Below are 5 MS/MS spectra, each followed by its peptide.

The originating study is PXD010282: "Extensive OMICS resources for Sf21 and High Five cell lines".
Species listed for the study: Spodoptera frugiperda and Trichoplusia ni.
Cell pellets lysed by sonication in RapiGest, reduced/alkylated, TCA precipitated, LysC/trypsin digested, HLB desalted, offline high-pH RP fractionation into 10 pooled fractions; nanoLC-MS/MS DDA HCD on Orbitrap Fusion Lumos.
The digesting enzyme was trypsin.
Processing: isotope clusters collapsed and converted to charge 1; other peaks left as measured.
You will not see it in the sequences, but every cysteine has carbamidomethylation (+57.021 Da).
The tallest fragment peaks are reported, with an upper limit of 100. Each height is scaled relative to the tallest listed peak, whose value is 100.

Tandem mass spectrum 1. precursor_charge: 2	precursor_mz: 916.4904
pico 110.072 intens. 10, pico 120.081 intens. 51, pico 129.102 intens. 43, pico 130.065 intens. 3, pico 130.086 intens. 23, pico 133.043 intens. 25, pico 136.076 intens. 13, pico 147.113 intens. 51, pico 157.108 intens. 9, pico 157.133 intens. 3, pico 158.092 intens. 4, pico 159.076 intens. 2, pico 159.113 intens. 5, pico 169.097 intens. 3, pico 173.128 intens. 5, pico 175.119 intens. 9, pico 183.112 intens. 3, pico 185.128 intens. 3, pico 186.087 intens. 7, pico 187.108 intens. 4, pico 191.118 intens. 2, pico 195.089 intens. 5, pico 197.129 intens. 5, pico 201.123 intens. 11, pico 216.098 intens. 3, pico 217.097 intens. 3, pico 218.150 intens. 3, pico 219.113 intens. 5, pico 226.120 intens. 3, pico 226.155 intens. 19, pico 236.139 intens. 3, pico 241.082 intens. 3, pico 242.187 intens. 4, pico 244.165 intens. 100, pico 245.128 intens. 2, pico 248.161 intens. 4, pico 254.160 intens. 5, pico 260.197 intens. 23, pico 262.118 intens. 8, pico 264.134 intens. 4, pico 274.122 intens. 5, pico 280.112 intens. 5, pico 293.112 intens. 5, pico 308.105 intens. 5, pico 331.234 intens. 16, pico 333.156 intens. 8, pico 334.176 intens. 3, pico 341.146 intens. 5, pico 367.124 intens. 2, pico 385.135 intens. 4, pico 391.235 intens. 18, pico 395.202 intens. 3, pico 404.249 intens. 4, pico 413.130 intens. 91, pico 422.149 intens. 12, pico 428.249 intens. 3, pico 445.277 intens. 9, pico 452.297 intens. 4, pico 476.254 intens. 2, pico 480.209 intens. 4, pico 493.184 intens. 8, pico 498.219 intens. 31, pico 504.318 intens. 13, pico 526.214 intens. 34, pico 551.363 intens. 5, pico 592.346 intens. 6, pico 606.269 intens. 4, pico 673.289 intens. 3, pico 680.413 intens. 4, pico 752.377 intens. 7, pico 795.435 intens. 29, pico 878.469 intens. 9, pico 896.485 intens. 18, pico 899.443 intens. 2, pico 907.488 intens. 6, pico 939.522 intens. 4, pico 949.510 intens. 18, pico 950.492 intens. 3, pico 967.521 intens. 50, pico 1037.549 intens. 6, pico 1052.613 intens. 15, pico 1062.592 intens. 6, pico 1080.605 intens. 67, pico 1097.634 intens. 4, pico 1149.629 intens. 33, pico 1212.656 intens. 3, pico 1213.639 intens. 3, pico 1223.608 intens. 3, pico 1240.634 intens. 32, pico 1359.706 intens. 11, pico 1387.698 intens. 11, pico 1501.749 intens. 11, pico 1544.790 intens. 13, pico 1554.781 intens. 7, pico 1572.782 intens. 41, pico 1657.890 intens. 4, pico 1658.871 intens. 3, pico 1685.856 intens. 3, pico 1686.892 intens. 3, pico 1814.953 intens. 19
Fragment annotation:
ion	m/z
imm. F	120.081
y_1-H2O+	129.102
y_1-NH3+	130.086
imm. C(cam)	133.043
y_1+	147.113
int AL-CO	157.133
int NA-CO	158.092
int AL	185.128
int NA	186.087
int PV	197.129
y_2-H2O+	242.187
b_2+	254.160
y_2+	260.197
int FN	262.118
int LC	274.122
int CF-CO	280.112
int CF	308.105
y_3+	331.234
int FNA	333.156
int CFN	422.149
y_4-NH3+	428.249
y_4+	445.277
b_4+	452.297
int CFNA	493.184
b_5+	551.363
y_5+	592.346
b_6+	680.413
y_6+	752.377
b_7+	795.435
b_8-H2O+	878.469
b_8+	896.485
precursor-H2O++	907.488
a_9+	939.522
b_9-H2O+	949.510
b_9-NH3+	950.492
b_9+	967.521
y_9+	1037.549
a_10+	1052.613
b_10-H2O+	1062.592
b_10+	1080.605
b_11-NH3+	1223.608
b_11+	1240.634
a_12+	1359.706
b_12+	1387.698
b_13+	1501.749
a_14+	1544.790
b_14-H2O+	1554.781
b_14+	1572.782
b_15+	1685.856
ID: RPVVVEDTALCFNALK - confident
PTMs: only the fixed ones; Calculated mass: 1830.9662 Da; Mass error: +0.0 ppm; Measured neutral mass: 1830.966 Da; Stretches of unproven order: R1-P2

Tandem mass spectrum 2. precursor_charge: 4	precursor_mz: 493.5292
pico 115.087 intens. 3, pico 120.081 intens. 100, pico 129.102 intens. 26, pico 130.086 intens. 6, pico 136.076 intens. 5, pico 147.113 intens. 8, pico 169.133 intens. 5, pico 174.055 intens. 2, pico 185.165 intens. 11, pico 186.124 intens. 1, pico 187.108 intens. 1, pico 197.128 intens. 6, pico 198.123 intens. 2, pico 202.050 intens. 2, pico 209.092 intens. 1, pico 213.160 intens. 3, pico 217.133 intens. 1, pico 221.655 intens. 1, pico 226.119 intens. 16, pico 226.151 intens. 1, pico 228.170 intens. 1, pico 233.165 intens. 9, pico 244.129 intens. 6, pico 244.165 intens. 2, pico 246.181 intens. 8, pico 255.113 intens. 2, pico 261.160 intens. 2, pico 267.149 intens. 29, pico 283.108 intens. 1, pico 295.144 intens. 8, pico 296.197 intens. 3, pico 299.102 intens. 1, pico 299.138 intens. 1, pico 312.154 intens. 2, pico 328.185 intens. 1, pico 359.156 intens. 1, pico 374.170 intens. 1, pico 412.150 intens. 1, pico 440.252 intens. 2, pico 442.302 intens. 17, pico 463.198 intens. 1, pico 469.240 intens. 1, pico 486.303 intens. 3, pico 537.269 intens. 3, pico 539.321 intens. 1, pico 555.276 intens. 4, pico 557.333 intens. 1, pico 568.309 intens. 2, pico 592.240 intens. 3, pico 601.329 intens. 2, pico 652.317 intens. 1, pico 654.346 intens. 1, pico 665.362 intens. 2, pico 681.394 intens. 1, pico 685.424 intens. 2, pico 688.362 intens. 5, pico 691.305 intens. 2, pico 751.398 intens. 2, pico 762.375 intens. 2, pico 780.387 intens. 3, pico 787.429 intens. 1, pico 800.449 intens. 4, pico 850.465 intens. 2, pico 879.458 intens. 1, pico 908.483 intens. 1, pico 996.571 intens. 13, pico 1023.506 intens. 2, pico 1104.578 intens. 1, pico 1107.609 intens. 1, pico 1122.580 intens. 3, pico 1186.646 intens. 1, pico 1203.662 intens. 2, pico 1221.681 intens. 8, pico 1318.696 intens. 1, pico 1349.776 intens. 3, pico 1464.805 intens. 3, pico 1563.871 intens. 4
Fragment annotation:
ion	m/z
imm. F	120.081
y_1-H2O+	129.102
y_1-NH3+	130.086
y_1+	147.113
int PV-CO	169.133
int IV-CO	185.165
int PV	197.128
int PQ-CO	198.123
int IV	213.160
y_4++	221.655
int PQ	226.119
y_2-H2O+	228.170
int FI-CO	233.165
int DK	244.129
y_2+	246.181
int FI	261.160
a_2+	267.149
b_2+	295.144
int PVV	296.197
int PVD	312.154
int IVD	328.185
int DKD	359.156
int VDKP	440.252
y_4+	442.302
int DKPQ	469.240
int PQPVD	537.269
y_5-H2O+	539.321
int PVDKD	555.276
y_5+	557.333
int PQPVDK	665.362
y_6+	685.424
y_7+	800.449
y_9+	996.571
y_10-NH3+	1107.609
y_11-H2O+	1203.662
y_11+	1221.681
y_12+	1349.776
y_13+	1464.805
y_14+	1563.871
ID: FFIVDKPQPVDKDPVVK - confident
PTMs: none; Calculated mass: 1970.0877 Da; Mass error: -0.0 ppm; Source protein: SFRICE_004406 (SFRICE_004406, A0A2H1V5H5); Measured neutral mass: 1970.088 Da; Stretches of unproven order: P7-Q8, P9-V10, P14-V15

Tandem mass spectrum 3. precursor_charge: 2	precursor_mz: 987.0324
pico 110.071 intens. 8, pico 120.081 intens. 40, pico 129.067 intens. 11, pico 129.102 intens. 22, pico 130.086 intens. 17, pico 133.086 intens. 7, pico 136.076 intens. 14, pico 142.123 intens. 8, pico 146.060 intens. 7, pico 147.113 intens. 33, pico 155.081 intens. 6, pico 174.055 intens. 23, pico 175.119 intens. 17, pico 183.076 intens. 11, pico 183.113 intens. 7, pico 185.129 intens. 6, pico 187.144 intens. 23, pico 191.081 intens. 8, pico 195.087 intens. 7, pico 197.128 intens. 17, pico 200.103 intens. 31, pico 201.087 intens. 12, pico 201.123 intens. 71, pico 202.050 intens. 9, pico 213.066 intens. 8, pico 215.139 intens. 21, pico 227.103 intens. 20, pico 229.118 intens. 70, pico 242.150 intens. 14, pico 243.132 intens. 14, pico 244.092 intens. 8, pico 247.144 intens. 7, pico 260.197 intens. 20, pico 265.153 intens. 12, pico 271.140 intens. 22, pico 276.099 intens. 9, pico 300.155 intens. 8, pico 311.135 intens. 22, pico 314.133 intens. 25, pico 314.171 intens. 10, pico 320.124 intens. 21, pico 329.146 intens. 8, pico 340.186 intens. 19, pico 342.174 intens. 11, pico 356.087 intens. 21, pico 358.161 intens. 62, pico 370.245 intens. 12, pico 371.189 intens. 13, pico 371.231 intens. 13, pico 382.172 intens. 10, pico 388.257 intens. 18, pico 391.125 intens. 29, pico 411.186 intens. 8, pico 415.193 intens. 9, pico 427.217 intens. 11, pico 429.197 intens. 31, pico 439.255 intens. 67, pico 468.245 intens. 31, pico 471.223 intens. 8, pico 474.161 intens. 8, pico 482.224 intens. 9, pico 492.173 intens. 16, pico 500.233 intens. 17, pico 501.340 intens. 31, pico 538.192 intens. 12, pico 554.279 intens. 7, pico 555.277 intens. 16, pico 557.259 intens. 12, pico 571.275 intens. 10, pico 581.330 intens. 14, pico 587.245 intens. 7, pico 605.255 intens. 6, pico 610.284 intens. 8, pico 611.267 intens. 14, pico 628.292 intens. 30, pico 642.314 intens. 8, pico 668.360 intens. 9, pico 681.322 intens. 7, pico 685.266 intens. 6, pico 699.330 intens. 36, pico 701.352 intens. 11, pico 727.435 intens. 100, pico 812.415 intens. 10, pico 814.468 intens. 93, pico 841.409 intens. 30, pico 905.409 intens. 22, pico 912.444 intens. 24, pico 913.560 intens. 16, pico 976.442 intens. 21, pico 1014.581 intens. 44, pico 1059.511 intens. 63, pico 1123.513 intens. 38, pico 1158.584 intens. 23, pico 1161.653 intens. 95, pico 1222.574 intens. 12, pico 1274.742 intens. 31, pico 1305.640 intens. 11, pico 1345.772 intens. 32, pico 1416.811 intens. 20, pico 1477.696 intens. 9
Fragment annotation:
ion	m/z
imm. F	120.081
y_1-H2O+	129.102
y_1-NH3+	130.086
y_1+	147.113
int EA-H2O	183.076
int AI	185.129
int AQ	200.103
int EA	201.087
a_2+	201.123
int LE-CO	215.139
int PE	227.103
b_2+	229.118
int LQ	242.150
int LE	243.132
y_2+	260.197
int AQA	271.140
int EAQ-H2O	311.135
int SPE	314.133
int LEA	314.171
int EAQ	329.146
int PEL	340.186
int AQAA	342.174
b_3+	358.161
y_3-H2O+	370.245
y_3-NH3+	371.231
y_3+	388.257
b_4-H2O+	411.186
int SPEL	427.217
b_4+	429.197
int PELQ	468.245
y_4+	501.340
b_5+	557.259
y_10++	581.330
b_6-H2O+	610.284
b_6-NH3+	611.267
b_6+	628.292
b_7-H2O+	681.322
b_7+	699.330
y_6+	727.435
b_8+	812.415
y_7+	814.468
y_9+	1014.581
y_10+	1161.653
y_11+	1274.742
y_12+	1345.772
y_13+	1416.811
ID: DLEAQAAIFTVSPELQLK - confident
PTMs: none; Calculated mass: 1972.0517 Da; Mass error: -0.7 ppm; Measured neutral mass: 1972.050 Da; Stretches of unproven order: D1-L2, T10-V11, P13-E14

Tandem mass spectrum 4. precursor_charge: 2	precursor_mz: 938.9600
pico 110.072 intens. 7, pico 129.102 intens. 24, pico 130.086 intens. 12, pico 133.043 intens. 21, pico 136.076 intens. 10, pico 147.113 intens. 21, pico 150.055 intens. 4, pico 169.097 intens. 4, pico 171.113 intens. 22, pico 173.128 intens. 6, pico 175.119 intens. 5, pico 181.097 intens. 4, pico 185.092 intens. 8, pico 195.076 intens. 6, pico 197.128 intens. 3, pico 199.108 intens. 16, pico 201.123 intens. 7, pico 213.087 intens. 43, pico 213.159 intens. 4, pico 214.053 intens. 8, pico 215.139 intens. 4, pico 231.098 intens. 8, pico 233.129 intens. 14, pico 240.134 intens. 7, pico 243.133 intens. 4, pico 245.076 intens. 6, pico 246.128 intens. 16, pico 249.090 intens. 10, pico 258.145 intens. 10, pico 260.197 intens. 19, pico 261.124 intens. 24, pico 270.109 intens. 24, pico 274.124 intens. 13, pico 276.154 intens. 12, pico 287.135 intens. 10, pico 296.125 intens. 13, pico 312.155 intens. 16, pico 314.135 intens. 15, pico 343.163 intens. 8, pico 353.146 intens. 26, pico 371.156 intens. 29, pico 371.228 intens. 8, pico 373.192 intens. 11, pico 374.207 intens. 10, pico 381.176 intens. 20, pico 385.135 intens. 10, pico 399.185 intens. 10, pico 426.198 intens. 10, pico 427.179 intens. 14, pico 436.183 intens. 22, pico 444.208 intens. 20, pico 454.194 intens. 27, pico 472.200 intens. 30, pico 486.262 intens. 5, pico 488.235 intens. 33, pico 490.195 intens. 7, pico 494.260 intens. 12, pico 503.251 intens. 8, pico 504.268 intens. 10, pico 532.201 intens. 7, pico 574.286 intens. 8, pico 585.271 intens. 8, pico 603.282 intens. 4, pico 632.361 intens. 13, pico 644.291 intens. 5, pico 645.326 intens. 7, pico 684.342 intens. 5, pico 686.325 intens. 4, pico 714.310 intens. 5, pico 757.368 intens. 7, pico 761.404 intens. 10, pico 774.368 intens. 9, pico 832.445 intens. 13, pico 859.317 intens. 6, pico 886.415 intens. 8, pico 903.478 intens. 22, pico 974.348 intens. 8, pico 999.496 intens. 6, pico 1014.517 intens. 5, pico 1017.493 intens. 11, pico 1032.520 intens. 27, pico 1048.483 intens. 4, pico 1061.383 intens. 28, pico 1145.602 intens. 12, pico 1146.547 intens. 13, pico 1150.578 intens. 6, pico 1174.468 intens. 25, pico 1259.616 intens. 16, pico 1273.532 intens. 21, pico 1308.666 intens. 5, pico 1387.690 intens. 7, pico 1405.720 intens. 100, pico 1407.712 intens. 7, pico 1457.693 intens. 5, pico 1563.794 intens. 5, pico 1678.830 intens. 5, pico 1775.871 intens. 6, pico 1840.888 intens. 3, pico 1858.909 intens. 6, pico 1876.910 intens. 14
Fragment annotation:
ion	m/z
y_1-H2O+	129.102
y_1-NH3+	130.086
imm. Y	136.076
y_1+	147.113
a_2+	171.113
b_2-H2O+	181.097
b_2+	199.108
y_2+	260.197
int PDG	270.109
b_3-H2O+	296.125
b_3+	314.135
a_4+	343.163
b_4-H2O+	353.146
b_4+	371.156
y_3-H2O+	371.228
int PYI	374.207
a_5+	444.208
b_5-H2O+	454.194
b_5+	472.200
int PYIE	503.251
y_4+	504.268
int PYIEA	574.286
y_5+	632.361
int PYIEAA	645.326
b_7-H2O+	714.310
y_6+	761.404
y_7+	832.445
y_8+	903.478
y_9-H2O+	1014.517
y_9+	1032.520
y_10+	1145.602
y_11+	1308.666
y_12+	1405.720
y_14+	1563.794
y_15+	1678.830
y_16+	1775.871
precursor+	1876.910
ID: TPDGTPYIEAAEKDEIK - confident
PTMs: none; Calculated mass: 1875.9102 Da; Mass error: -2.5 ppm; Source protein: Myotrophin (LOC118271705, A0A2H1W9T4); Measured neutral mass: 1875.905 Da; Stretches of unproven order: D14-E15

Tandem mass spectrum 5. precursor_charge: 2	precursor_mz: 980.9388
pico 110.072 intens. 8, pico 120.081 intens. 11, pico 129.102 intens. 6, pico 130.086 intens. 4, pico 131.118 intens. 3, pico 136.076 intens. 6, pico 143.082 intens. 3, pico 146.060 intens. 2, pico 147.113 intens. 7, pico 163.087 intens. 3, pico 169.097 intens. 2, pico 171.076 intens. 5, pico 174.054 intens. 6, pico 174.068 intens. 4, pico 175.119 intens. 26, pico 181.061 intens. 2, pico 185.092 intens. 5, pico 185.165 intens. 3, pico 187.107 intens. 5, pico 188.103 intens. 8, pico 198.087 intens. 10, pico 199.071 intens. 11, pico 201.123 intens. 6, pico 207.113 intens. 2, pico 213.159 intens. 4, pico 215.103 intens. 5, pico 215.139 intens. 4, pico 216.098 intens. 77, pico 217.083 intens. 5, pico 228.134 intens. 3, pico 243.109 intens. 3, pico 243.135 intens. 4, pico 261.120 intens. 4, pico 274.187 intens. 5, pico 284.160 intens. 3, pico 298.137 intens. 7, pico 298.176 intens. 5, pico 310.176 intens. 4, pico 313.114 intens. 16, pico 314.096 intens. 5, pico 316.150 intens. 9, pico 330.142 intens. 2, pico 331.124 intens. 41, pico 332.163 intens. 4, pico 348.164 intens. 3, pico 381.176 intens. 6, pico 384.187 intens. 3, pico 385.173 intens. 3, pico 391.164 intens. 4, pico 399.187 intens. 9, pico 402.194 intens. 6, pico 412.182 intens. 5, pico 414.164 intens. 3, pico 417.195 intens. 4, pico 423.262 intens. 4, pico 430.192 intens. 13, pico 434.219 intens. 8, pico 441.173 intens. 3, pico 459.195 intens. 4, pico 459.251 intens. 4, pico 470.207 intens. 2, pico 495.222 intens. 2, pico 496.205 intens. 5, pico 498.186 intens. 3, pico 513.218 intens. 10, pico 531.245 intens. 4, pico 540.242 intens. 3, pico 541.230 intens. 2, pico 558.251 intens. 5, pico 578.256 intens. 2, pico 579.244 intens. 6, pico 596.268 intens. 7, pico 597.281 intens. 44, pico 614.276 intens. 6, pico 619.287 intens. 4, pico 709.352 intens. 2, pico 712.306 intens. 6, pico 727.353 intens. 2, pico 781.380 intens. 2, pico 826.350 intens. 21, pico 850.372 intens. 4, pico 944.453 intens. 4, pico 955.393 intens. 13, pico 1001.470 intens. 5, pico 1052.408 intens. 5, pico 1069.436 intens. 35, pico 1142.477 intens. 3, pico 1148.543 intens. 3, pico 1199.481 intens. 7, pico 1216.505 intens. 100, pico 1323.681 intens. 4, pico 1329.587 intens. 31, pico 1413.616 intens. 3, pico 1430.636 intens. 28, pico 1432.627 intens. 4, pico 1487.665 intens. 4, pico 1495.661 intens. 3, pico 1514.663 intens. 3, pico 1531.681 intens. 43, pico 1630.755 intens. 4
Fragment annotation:
ion	m/z
imm. F	120.081
imm. Y	136.076
y_1+	175.119
int DV-CO	187.107
a_2+	188.103
b_2-H2O+	198.087
b_2-NH3+	199.071
int VT	201.123
int DV	215.103
int TI	215.139
b_2+	216.098
int TD	217.083
y_2+	274.187
int TDV-H2O	298.137
b_3-H2O+	313.114
b_3-NH3+	314.096
int TDV	316.150
b_3+	331.124
int FNE	391.164
b_4-H2O+	412.182
y_3-NH3+	417.195
b_4+	430.192
y_3+	434.219
b_5+	531.245
y_4+	597.281
b_6-H2O+	614.276
y_5+	712.306
y_6+	826.350
y_7+	955.393
y_8-NH3+	1052.408
y_8+	1069.436
y_9-NH3+	1199.481
y_9+	1216.505
y_10+	1329.587
y_11-NH3+	1413.616
y_11+	1430.636
y_12-NH3+	1514.663
y_12+	1531.681
y_13+	1630.755
ID: NTDVTTIFNENDYCVR - confident
PTMs: only the fixed ones; Calculated mass: 1959.8633 Da; Mass error: -0.1 ppm; Measured neutral mass: 1959.863 Da; Stretches of unproven order: N1-T2